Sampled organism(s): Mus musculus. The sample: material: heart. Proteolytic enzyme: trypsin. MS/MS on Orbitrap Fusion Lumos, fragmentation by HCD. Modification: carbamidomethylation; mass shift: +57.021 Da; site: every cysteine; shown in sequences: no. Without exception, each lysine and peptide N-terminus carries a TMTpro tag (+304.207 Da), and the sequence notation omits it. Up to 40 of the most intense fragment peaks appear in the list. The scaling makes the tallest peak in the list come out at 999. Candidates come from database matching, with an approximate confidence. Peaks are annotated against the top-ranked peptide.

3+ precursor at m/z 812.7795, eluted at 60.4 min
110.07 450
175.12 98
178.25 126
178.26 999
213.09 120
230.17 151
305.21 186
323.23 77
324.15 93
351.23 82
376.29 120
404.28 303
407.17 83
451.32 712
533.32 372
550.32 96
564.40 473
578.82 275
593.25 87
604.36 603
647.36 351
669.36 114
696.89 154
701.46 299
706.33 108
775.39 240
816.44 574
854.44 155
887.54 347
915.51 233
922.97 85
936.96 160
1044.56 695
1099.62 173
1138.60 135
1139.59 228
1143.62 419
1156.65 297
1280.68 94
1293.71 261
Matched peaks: H immonium at 110.07, internal PD at 213.09, intact tag at 305.21, internal WH at 324.15, y3^2 at 351.23, a1 at 376.29, b1 at 404.28, internal HGPD at 407.17, y1 at 451.32, b2 at 533.32, y6^2 at 550.32, y2 at 564.40, y7^2 at 578.82, b3 at 604.36, y8^2 at 647.36, b10^2 at 669.36, y9^2 at 696.89, y3 at 701.46, b12^2 at 775.39, b5 at 816.44, y4 at 887.54, b6 at 915.51, b14^2 at 936.96, b7 at 1044.56, y6 at 1099.62, b8 at 1143.62, y7 at 1156.65, b9 at 1280.68
Candidate: VEAPDVEVHGPDWHLK (confident)
Theoretical neutral mass: 2435.3094 Da | Precursor error: +3.0 ppm | Protein: AHNAK nucleoprotein (Ahnak, E9Q616) | Location: 1613-1628 | Observed mass: 2435.317 Da | Stretches of unproven order: P4-D5, P11-D12